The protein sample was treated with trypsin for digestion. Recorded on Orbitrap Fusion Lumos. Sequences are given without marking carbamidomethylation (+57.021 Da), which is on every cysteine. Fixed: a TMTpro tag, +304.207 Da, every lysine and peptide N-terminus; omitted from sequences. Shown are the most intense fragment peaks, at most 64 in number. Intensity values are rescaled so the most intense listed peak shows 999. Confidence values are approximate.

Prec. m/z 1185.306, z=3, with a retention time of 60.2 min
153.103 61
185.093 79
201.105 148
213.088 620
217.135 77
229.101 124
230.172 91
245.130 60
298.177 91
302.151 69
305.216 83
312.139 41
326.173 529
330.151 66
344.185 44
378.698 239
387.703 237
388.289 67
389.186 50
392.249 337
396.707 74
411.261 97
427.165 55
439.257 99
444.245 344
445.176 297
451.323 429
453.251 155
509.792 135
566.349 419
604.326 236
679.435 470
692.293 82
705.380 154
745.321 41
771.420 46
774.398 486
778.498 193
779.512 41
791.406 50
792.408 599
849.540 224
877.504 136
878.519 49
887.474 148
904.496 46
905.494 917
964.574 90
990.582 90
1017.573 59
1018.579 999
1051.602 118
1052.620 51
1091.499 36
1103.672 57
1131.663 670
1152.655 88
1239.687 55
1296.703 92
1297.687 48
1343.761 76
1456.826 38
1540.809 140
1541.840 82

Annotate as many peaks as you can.
PD-CO internal 185.093, PM-CO internal 201.105, PD internal 213.088, PF-CO internal 217.135, PM internal 229.101, PF internal 245.130, PFG internal 302.151, cleaved tag 305.216, PMT-H2O internal 312.139, LPD internal 326.173, PMT internal 330.151, PFGS internal 389.186, b1 392.249, LLPD internal 439.257, PMTD internal 445.176, y1 451.323, y2 566.349, b3 604.326, y3 679.435, b4 705.380, b5-H2O 774.398, y4 778.498, b5 792.408, y5 849.540, a6 877.504, b6-H2O 887.474, b6 905.494, y6 964.574, a7 990.582, b7 1018.579, y7 1051.602, a8 1103.672, b8 1131.663, y8 1152.655, y9 1239.687, y10 1296.703, b11 1456.826, y12 1540.809

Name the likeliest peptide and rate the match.
1. SPDTSLLLPDLLPMTDPFGSTSDAVIDK (secure, 99%)